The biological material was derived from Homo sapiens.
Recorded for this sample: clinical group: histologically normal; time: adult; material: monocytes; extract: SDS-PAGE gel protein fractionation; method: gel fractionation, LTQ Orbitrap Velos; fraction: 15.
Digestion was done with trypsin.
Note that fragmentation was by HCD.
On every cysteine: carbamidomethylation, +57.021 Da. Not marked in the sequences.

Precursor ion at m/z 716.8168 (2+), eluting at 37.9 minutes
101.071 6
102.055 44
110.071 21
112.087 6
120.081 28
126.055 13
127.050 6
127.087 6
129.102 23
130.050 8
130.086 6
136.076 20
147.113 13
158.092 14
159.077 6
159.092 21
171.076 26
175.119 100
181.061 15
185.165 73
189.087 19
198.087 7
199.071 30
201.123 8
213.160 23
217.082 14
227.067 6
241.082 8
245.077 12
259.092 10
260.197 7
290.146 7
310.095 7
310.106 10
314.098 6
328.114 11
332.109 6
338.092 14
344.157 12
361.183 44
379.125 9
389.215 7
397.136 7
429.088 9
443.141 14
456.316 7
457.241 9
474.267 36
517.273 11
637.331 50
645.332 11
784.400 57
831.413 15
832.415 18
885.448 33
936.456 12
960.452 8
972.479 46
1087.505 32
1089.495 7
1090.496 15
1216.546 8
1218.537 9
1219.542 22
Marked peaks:
  102.055 a1
  112.087 imm R-NH3
  120.081 imm F
  136.076 imm Y
  158.092 y1-NH3
  175.119 y1
  189.087 a2
  199.071 b2-H2O
  217.082 b2
  227.067 int(ED-H2O)
  245.077 int(ED)
  314.098 int(SED-H2O)
  328.114 b3-H2O
  332.109 int(SED)
  344.157 y3-NH3
  361.183 y3
  443.141 b4-H2O
  457.241 y4-NH3
  474.267 y4
  637.331 y5
  784.400 y6
  885.448 y7
  972.479 y8
  1087.505 y9
  1216.546 y10
Putative peptide: Q(deam)SEDSTFYLGER [0.99]
Mods: deamidation on Q1
Molecular formula: C61H89N15O25
Calculated monoisotopic mass: 1431.6154 Da
Mass error: +2.5 ppm
Bonds covered: 9 of 11
Measured neutral mass: 1431.619 Da
Order taken from the database: Q1-S2, G10-E11